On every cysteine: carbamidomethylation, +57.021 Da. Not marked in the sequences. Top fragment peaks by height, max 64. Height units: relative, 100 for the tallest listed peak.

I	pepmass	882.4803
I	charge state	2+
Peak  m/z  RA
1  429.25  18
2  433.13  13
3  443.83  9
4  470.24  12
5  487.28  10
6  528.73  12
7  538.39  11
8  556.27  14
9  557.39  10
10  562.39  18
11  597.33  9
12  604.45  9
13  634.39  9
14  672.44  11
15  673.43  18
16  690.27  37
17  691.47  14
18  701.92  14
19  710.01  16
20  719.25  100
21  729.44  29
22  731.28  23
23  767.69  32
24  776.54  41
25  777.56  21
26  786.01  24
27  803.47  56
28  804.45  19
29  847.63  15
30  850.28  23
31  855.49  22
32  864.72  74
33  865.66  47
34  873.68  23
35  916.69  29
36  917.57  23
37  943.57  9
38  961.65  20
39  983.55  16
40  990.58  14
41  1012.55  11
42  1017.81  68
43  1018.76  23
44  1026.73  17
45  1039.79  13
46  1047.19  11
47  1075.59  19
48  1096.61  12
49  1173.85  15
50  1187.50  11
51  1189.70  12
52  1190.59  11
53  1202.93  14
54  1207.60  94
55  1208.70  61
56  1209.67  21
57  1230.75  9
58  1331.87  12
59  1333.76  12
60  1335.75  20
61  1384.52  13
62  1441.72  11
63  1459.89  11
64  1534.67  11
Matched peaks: y4 at 433.13; y5 at 562.39; y6 at 690.27; y7 at 803.47; y8 at 916.69; y9 at 1017.81; y10 at 1207.60; y10(2+) at 604.45; y11 at 1335.75; y12(2+) at 719.25; y13(2+) at 776.54; b4 at 429.25; b8 at 961.65; b11 at 1331.87; b12 at 1459.89; y6-H2O at 672.44; y6-NH3 at 673.43; y10-H2O at 1189.70; y13-H2O(2+) at 767.69; b6-H2O at 729.44; b8-H2O at 943.57; b12-H2O at 1441.72; p-H2O(2+) at 873.68; y6 iso1 at 691.47; y7 iso1 at 804.45; y9 iso1 at 1018.76; y10-H2O iso1 at 1190.59; y10 iso1 at 1208.70
Sequence: VLDTKW[Trp->Kynurenin]TLLQEQGTK, probability 0.90
Error: -0.3 ppm
Explained intensity: 57%
Bonds covered: 11 of 14
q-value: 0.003
Order taken from the database: V1-L2, G13-K15

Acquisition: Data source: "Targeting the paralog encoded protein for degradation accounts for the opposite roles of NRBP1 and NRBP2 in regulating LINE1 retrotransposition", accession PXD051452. Source organism: Homo sapiens. Experimental condition: strain: MCF-7; material: cells; extract: immunoprecipitate, in-gel trypsin digest. enzyme=trypsin. Fragments were measured at unit resolution, so match them within 0.5 m/z.